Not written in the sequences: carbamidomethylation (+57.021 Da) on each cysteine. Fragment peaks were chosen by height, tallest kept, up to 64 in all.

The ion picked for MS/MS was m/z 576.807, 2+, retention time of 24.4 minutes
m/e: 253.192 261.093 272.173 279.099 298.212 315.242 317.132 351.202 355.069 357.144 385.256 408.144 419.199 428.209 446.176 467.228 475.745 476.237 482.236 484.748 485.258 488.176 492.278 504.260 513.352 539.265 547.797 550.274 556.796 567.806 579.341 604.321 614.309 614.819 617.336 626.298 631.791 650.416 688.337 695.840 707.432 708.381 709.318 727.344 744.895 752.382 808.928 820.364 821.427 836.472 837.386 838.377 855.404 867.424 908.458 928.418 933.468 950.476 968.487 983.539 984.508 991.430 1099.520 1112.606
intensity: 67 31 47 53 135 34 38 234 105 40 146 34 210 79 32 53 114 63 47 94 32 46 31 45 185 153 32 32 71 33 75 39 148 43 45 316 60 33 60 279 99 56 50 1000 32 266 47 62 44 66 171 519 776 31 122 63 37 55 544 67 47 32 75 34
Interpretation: ALIQTSGMFGK
Chance of being right: 99%
Modifications: none; Formula: C51H85N13O15S; Matched intensity: 58%; Bond coverage: 6 of 10; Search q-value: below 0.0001; From protein: Lipoprotein (MXAN_6225, Q1CZ17); Position in protein: 303-313; Taxon: Myxococcus xanthus; Measured neutral mass: 1151.599 Da
Matched peaks:
mz,ion
298.212,b3
351.202,y3
419.199,y8-H2O^2
428.209,y8^2
475.745,y9-H2O^2
476.237,y9-NH3^2
484.748,y9^2
539.265,y5
567.806,precursor-H2O^2
626.298,y6
727.344,y7
837.386,y8-H2O
838.377,y8-NH3
855.404,y8
950.476,y9-H2O
968.487,y9
Likely also present: ILLYDEFEGHPLRK (3+, m/z 577.31): y4 513.352, y6 707.432, y7 836.472, y8 983.539

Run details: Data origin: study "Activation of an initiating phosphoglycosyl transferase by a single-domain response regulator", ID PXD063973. Sample: Myxococcus xanthus DK 1622. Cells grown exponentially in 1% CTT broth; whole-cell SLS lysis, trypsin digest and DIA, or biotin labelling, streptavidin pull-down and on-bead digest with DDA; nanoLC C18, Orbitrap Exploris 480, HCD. Conditions of this sample: strain: DK1622 background; material: cells. Proteins were cut into peptides with trypsin. Spectra were acquired by HCD fragmentation; the instrument was Orbitrap Exploris 480.